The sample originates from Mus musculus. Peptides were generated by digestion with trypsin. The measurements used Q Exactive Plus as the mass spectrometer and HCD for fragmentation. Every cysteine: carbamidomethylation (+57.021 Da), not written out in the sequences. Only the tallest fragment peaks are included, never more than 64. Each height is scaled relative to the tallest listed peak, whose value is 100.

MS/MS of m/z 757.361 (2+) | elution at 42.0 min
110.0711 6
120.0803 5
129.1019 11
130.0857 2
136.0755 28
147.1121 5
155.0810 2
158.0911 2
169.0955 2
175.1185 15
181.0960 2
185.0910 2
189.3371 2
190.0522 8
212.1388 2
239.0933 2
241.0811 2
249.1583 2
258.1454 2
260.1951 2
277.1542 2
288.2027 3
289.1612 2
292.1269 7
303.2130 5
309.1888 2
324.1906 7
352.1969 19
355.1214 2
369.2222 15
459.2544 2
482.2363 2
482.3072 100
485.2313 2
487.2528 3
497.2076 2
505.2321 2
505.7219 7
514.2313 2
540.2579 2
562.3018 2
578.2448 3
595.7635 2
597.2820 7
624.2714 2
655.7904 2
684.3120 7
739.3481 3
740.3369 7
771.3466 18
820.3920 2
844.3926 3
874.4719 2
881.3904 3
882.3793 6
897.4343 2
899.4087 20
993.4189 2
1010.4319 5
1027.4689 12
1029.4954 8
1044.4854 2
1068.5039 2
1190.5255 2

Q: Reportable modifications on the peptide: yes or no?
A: Yes. Modification entry: cyclisation to pyroglutamate on the N-terminus.

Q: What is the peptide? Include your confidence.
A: (-17.03)-QVLYQQSSGHNNR
P(correct): 99%

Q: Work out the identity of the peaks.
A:
110.0711  imm H
136.0755  imm Y
158.0911  y1-NH3
175.1185  y1
289.1612  y2
324.1906  b3
487.2528  b4
505.2321  y9-H2O^2
505.7219  y9-NH3^2
514.2313  y9^2
540.2579  y4
595.7635  y10^2
597.2820  y5
684.3120  y6
771.3466  y7
881.3904  y8-H2O
882.3793  y8-NH3
899.4087  y8
1010.4319  y9-NH3
1027.4689  y9
1190.5255  y10

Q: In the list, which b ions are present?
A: b3 and b4.